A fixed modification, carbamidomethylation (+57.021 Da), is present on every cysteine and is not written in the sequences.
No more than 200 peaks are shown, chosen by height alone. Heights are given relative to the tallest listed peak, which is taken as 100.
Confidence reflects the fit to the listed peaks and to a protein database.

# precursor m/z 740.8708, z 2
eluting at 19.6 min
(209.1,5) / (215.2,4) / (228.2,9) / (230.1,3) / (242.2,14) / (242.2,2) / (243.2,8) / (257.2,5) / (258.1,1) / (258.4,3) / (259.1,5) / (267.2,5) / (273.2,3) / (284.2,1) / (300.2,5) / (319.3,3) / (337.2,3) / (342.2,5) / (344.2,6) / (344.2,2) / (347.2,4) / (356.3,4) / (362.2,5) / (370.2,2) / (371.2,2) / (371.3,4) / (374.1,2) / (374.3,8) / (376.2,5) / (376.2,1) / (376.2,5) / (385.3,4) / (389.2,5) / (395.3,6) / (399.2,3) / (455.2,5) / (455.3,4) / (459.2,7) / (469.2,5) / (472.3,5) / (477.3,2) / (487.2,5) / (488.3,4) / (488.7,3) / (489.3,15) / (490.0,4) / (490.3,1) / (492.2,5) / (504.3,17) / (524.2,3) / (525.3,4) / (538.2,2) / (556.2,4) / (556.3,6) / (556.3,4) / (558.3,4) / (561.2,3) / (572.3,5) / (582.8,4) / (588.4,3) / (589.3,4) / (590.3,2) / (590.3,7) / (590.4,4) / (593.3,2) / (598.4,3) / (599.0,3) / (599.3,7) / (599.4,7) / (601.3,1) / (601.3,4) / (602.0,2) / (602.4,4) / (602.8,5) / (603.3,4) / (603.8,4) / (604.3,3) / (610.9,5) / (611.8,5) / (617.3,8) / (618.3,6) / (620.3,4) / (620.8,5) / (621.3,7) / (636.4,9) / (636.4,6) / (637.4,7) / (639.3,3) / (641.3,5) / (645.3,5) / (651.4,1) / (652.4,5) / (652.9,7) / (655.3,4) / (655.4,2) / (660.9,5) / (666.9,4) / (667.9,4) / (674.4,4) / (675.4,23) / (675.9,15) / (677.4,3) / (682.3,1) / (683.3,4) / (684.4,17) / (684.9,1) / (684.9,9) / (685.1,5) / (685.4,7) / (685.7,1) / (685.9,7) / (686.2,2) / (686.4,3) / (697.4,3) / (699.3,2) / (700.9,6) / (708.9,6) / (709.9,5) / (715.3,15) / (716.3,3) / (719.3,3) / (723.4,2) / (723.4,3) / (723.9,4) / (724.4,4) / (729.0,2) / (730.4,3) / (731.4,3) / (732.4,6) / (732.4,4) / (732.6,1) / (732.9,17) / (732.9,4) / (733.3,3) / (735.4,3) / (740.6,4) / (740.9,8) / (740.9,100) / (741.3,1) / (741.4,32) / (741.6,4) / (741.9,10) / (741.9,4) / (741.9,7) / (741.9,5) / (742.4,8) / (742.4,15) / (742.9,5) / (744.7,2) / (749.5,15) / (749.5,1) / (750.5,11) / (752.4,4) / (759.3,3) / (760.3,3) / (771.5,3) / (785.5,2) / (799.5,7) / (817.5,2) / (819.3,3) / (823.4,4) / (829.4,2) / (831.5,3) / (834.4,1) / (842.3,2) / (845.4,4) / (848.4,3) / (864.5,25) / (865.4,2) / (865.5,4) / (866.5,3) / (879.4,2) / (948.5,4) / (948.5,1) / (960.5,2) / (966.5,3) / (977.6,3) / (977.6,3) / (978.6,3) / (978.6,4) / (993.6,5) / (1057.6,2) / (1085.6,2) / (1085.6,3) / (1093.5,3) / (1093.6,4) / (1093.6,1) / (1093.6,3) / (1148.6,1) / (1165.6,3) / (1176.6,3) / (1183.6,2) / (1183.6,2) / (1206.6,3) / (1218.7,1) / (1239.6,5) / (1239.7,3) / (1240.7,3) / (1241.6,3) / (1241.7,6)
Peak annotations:
y3 374.3
y4 489.3
y5 636.4
y6 749.5
y7 864.5
y8 977.6
y10 1239.6
y11(2+) 684.4
b2 242.2
b3 389.2
b4 504.3
b5 617.3
b7 845.4
b10 1206.6
y2-H2O 257.2
y3-H2O 356.3
b3-H2O 371.2
b4-NH3 487.2
b5-H2O 599.3
b6-NH3 715.3
a5 589.3
b6-NH3 isotope 716.3
y7 isotope 865.4
Best match: IQM[+15.9949]DLDLFDVQK [confident, 99%]
Chemical formula: C65H105N15O22S
Matched intensity: 19%
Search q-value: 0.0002
Protein: Vacuolar aminopeptidase 1 (APE1, P14904)
Protein positions: 275-286
Termini: one end was not made by the enzyme
Stretches of unproven order: Q11-K12

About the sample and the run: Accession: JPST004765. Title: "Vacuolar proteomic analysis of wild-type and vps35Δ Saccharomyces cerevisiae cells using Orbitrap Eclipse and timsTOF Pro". The origin of the sample is Saccharomyces cerevisiae. Recorded for this sample: strain: BY4741; material: isolated vacuoles; genotype: wild type; time: stationary phase. The protease used was trypsin. Fragment tolerance: 0.5 m/z.